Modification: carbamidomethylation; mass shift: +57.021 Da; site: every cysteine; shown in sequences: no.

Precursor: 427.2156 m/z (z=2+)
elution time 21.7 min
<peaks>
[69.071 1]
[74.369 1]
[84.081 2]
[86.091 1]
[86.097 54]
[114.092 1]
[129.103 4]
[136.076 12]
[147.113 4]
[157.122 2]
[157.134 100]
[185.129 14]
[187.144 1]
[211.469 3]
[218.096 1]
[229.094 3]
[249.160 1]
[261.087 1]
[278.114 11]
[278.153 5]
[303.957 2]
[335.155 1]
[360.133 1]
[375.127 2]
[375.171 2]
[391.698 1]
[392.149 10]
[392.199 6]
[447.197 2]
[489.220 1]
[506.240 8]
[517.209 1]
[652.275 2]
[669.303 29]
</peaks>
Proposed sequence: AIYNNMK - very high, 99%
PTMs: none; Precursor mass error: +0.3 ppm; Bond coverage: 6 of 6; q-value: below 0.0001; Stretches of unproven order: none
Peak assignments:
147.113	y1
278.153	y2
392.199	y3
506.240	y4
669.303	y5
335.155	y5^2+
391.698	y6^2+
185.129	b2
129.103	y1-18
375.171	y3-17
652.275	y5-17
157.134	a2
229.094	internal NN
278.114	internal YN
360.133	internal NNM
84.081	imm K-17
86.097	imm L/I
136.076	imm Y

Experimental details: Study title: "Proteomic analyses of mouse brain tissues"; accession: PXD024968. The sample is from Mus musculus. Peptides were generated by digestion with trypsin. MS2 spectra: HCD, acquired on Q Exactive HF.